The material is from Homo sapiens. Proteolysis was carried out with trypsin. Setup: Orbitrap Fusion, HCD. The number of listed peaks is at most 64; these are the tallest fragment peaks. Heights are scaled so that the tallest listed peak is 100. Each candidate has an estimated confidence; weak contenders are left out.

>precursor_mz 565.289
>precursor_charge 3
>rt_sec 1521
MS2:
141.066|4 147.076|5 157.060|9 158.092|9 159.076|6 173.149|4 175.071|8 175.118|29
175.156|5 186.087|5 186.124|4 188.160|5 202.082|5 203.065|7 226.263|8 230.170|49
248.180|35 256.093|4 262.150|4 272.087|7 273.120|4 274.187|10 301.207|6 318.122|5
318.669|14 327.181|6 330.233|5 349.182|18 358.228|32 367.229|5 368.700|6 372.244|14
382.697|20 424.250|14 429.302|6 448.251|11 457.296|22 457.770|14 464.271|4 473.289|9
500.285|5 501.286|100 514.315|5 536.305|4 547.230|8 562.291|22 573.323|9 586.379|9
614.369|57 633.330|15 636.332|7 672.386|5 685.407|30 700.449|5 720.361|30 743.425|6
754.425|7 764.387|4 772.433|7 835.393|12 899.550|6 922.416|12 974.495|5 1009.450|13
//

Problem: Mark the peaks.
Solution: 175.118: y_1; 262.150: y_2; 349.182: y_3; 448.251: y_4; 562.291: y_5; 633.330: y_6; 720.361: y_7; 835.393: y_8; 922.416: y_9; 1009.450: y_10; 301.207: b_1; 372.244: b_2; 501.286: b_3; 614.369: b_4; 685.407: b_5; 772.433: b_6; 974.495: b_8; 158.092: y_1-NH3; 754.425: b_6-H2O; 473.289: a_3; 141.066: internal-AS-H2O; 147.076: internal-SS-CO; 157.060: internal-SS-H2O; 159.076: internal-AS; 175.071: internal-SS; 186.087: internal-AN; 203.065: internal-SD; 273.120: internal-SAN; 230.170: cleaved tag

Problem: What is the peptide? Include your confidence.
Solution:
* [TMT6plex]-AAEIASSDSANVSSR - high, 99%

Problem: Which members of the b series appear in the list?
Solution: b1, b2, b3, b4, b5, b6 and b8.

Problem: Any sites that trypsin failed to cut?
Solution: Zero missed sites.

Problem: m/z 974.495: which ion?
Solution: Peak at m/z 974.495, assigned b_8: the first 8 residues (AAEIASSD), charge 1+.